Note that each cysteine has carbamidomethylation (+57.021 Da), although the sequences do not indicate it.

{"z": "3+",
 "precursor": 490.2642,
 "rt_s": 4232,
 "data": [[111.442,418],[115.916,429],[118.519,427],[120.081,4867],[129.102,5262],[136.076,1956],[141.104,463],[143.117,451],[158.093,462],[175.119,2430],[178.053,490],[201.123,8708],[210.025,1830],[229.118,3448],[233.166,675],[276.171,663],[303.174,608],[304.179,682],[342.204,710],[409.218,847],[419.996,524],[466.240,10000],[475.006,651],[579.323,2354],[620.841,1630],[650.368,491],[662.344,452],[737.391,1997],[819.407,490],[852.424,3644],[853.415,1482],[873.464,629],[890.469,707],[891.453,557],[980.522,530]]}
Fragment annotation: 120.081 -> immonium F | 158.093 -> y1-17 | 175.119 -> y1 | 201.123 -> a2 | 229.118 -> b2 | 276.171 -> FK internal | 342.204 -> b3 | 409.218 -> y3 | 466.240 -> y4 | 579.323 -> y5 | 620.841 -> y11^2+ | 650.368 -> y6 | 737.391 -> y7 | 852.424 -> y8 | 890.469 -> b8 | 980.522 -> y9
Hits:
1. DLLFKDSAIGFSR | high, 99%
PTMs: none | Chemical formula: C67H105N17O20 | Bonds covered: 10 of 12 | Protein match: Lactotransferrin (LTF, P02788) | Residues: 316-328 | Species: Homo sapiens | Precursor neutral mass: 1467.771 Da | Order taken from the database: D1-L2, F11-S12

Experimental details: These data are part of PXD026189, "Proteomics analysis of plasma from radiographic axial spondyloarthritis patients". Species of origin: Homo sapiens. Plasma depleted of six abundant proteins (Hu6 affinity cartridge), short SDS-PAGE migration, single band excised, trypsin digestion, label-free LC-MS/MS on Q Exactive HF. Conditions of this sample: material: depleted plasma; treatment: adalimumab; clinical group: axial spondyloarthritis, responder. Digestion was done with trypsin. The measurements were made on Q Exactive HF.